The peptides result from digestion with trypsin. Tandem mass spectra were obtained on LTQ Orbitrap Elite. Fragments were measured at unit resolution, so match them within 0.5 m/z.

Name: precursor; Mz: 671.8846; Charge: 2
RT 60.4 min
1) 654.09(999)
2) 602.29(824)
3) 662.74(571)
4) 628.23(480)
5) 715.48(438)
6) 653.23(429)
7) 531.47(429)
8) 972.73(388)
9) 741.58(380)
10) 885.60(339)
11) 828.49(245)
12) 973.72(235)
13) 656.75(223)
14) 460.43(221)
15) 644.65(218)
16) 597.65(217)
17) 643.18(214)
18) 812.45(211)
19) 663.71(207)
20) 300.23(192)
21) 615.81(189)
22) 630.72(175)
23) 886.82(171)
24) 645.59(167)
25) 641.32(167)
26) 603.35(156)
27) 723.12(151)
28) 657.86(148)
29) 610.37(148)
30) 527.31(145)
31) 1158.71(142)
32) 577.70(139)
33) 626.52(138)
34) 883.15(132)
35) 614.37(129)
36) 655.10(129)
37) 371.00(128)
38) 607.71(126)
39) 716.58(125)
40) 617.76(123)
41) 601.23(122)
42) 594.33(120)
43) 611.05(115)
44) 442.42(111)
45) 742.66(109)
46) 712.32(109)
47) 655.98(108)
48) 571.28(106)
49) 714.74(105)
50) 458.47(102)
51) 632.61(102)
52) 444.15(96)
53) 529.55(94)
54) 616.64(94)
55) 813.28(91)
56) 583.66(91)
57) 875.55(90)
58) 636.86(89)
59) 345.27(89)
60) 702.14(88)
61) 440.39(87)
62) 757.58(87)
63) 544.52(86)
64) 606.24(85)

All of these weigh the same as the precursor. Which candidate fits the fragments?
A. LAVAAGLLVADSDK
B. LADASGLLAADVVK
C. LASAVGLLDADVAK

Selected: B, LADASGLLAADVVK.

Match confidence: firm, 99%
Fragment annotation: {"b3": 300.23, "y3": 345.27, "b5-18": 440.39, "b5": 458.47, "y4": 460.43, "y5": 531.47, "y6": 602.29, "y6 M+1": 603.35, "b7-18": 610.37, "b7": 628.23, "precursor-18(2+)": 662.74, "y7": 715.48, "y7 M+1": 716.58, "b8": 741.58, "b8 M+1": 742.66, "b9": 812.45, "b9 M+1": 813.28, "y8": 828.49, "y9": 885.60, "y10": 972.73, "y10 M+1": 973.72, "y12": 1158.71}